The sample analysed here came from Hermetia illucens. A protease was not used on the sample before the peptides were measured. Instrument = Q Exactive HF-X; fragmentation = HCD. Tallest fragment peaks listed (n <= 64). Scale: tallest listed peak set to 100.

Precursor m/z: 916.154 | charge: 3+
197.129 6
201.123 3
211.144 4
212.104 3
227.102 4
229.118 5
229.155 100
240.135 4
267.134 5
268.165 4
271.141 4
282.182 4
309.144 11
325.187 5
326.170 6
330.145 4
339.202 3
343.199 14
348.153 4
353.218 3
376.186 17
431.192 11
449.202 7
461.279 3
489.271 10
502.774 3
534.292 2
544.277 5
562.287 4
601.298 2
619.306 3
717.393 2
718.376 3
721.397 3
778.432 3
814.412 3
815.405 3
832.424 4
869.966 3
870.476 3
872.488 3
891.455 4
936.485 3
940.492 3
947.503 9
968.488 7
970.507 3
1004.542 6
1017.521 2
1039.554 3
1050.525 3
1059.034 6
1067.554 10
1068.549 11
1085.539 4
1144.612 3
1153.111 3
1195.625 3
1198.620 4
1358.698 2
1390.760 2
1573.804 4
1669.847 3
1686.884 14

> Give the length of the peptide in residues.
Peptide length = 24 residues.

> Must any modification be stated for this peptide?
No.

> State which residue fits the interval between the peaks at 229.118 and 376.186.
For a gap of 147.068, the match is phenylalanine (F), with residue mass 147.068.

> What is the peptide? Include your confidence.
IDFLIDNHVKYSQLPSYTIGVNPL (confident, 99%)

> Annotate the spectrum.
229.155 = y2; 343.199 = y3; 229.118 = b2; 376.186 = b3; 489.271 = b4; 968.488 = b8; 1067.554 = b9; 1358.698 = b11; 1573.804 = b13; 1686.884 = b14; 1017.521 = b17++; 211.144 = y2-H2O; 325.187 = y3-H2O; 326.170 = y3-NH3; 1050.525 = b9-NH3; 1669.847 = b14-NH3; 1059.034 = b18-H2O++; 201.123 = a2; 461.279 = a4; 940.492 = a8; 1039.554 = a9; 212.104 = int. NP; 271.141 = int. GVN; 330.145 = int. PSY-H2O; 339.202 = int. QLP; 348.153 = int. PSY; 449.202 = int. PSYT; 562.287 = int. PSYTI; 619.306 = int. PSYTIG; 1068.549 = b9 isotope

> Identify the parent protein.
Aminopeptidase (HERILL_LOCUS12510, A0A7R8UZG0), residues 838 to 861.